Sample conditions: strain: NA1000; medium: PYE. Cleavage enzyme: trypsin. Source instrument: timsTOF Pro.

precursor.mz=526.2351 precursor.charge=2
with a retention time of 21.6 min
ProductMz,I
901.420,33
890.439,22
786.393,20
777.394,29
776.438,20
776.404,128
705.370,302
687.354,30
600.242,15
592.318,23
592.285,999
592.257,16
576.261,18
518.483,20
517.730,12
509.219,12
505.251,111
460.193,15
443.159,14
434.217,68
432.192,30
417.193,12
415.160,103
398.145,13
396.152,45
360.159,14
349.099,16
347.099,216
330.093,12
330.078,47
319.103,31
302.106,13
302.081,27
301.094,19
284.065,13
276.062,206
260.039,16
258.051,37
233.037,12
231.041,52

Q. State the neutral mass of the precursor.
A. 1050.456 Da; that is (m/z − 1.00728) times 2.

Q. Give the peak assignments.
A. y4+ 434.217, y5+ +A 505.251, y6+ +S 592.285, y7+ +I 705.370, y8+ +A 776.404, b2+ +C(+57.02)N(+0.98) 276.062, b3+ +A 347.099, b4+ +I 460.193, y4-NH3+ 417.193, y7-H2O+ 687.354, b2-H2O+ 258.051, b3-NH3+ 330.078, b4-NH3+ 443.159, b6-H2O+ 600.242, a3+ 319.103, a4+ 432.192, precursor-NH3++ 517.730

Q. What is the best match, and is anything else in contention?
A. C(+57.02)N(+0.98)AISAGAMR
Chance of being right: 99%

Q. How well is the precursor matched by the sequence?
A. Calculated m/z: 526.2366; error: -2.9 ppm.

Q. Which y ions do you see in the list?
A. y4, y5, y6, y7 and y8.